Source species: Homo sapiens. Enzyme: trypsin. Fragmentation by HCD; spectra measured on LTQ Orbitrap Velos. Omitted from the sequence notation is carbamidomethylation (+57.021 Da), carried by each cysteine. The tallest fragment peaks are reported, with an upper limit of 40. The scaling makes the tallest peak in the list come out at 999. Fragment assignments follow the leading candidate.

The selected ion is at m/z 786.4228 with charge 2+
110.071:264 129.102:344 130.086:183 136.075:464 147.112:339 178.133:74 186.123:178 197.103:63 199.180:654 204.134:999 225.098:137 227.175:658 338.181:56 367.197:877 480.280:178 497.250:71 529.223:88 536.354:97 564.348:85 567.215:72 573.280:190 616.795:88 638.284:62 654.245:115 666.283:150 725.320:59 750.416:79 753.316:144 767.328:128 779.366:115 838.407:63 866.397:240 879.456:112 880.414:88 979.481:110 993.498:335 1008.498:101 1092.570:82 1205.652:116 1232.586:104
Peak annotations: 110.07 (imm. H); 129.10 (y1-H2O); 130.09 (y1-NH3); 147.11 (y1); 199.18 (a2); 227.18 (b2); 338.18 (int(SLH)); 536.35 (a5); 564.35 (b5); 573.28 (y10 2+); 767.33 (y6); 1008.50 (y9)
Likeliest peptide: LLSLHIGACESIMK [strong]
Calculated mass: 1570.8211 Da; Mass error: +6.3 ppm; Bond coverage: 5 of 13; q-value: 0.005; Protein's organism: Homo sapiens; Residues the ladder does not order: S3-L4, I6-A8, C9-M13